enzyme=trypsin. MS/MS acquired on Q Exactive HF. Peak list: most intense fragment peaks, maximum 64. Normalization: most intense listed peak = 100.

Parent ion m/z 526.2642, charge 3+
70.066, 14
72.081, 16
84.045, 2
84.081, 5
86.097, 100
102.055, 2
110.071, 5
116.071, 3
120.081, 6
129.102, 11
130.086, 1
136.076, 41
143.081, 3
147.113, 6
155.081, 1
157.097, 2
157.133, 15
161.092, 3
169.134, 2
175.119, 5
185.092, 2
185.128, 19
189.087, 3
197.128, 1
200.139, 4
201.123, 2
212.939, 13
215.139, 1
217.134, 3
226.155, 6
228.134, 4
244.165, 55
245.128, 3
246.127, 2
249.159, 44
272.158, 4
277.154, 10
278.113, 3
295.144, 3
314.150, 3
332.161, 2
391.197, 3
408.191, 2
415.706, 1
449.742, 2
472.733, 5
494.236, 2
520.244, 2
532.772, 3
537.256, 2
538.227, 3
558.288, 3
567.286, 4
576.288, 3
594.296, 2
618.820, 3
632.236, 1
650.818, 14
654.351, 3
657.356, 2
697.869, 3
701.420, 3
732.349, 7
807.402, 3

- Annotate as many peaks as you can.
  175.12 (y1 +R), 538.23 (y4 +TM[+15.9949]D), 807.40 (y7 +GVL), 472.73 (y8(2+) +H), 537.26 (y9(2+) +E), 650.82 (y11(2+) +NL), 732.35 (y12(2+) +Y), 277.15 (b2 +LY), 391.20 (b3 +N), 618.82 (y11-CH4SO(2+)), 249.16 (a2), 129.10 (internal GV-CO), 157.10 (internal GV), 197.13 (internal LT-H2O), 200.14 (internal NL-CO), 215.14 (internal LT), 228.13 (internal NL), 278.11 (internal YN), 494.24 (internal NLEH), 72.08 (imm(V)), 84.05 (imm(E-H2O)), 86.10 (imm(L/I)), 102.06 (imm(E)), 110.07 (imm(H)), 136.08 (imm(Y))

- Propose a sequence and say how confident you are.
  1. LYNLEHGVLTM[+15.9949]DR	0.99

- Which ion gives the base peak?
  The ion imm(L/I) accounts for m/z 86.097: the immonium ion of leucine or isoleucine.

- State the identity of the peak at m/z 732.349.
  Ion: y12(2+). m/z: 732.349. Corresponds to the last 12 residues (YNLEHGVLTMDR), charge 2+.

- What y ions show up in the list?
  y1, y4, y7, y8, y9, y11 and y12.

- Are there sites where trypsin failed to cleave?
  Zero missed sites.